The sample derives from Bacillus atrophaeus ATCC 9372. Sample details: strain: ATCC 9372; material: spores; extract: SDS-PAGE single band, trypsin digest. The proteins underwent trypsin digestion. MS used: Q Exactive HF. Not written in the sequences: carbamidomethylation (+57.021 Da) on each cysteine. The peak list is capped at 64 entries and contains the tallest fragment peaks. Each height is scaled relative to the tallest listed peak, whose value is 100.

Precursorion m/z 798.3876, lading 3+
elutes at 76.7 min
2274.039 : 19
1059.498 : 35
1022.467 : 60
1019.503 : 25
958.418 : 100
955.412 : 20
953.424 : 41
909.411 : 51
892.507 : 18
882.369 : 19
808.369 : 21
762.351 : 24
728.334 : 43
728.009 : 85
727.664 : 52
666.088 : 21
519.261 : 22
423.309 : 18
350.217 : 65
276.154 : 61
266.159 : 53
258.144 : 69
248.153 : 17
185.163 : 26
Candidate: LVHKGEDLSDFDKFEELDEK
Confidence: 90%
Other contenders: none close
Modifications: none; Calculated mass: 2392.1434 Da; Explained intensity: 67%; Protein match: Serine--tRNA ligase (serS, A0ABM5M3A6); Location: 18-37; Species: Bacillus atrophaeus
Annotated peaks: 958.418 is y16(2+) | 258.144 is y2-H2O | 350.217 is b3 | 276.154 is y2 | 1022.467 is y17(2+) | 266.159 is int. HK | 727.664 is y18(3+) | 909.411 is y7 | 1059.498 is b18(2+) | 185.163 is a2 | 1019.503 is y8-H2O | 762.351 is y6 | 519.261 is y8(2+)